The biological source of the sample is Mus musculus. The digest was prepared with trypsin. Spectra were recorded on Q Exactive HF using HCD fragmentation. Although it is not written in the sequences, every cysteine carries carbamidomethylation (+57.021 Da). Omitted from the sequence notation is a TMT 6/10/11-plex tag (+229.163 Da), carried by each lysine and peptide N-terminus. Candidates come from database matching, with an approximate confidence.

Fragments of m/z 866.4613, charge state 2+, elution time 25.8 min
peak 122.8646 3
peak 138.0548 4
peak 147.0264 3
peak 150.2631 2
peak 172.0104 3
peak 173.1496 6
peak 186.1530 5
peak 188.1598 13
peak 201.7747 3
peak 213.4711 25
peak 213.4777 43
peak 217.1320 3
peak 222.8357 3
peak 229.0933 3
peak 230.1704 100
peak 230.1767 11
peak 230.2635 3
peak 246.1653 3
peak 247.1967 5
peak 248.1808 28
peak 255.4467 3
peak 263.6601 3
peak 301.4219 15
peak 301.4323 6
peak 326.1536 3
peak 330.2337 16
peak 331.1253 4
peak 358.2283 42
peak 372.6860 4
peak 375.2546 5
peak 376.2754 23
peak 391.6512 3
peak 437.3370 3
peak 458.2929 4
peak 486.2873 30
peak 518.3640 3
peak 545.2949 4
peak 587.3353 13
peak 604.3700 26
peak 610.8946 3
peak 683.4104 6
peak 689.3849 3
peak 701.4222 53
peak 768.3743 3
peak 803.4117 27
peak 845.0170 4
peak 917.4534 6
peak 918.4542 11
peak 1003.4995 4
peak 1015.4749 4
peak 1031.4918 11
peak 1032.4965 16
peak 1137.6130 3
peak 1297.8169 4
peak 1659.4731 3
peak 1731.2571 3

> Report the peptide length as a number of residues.
Its length is 11 residues.

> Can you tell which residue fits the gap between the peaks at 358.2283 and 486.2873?
Peak-to-peak difference 128.0590; matches glutamine (Q), residue mass 128.0586.

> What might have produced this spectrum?
* QQTTDNNPPMK [0.99]

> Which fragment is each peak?
mz,ion
230.1704,cleaved tag
326.1536,int(PPM)
330.2337,a1
331.1253,int(TDN)
358.2283,b1
376.2754,y1
458.2929,a2
486.2873,b2
587.3353,b3
604.3700,y3
683.4104,y4-H2O
701.4222,y4
803.4117,b5
917.4534,b6
1003.4995,a7
1031.4918,b7

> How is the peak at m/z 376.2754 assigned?
That peak, m/z 376.2754, is y1: the last residue (K), charge 1+.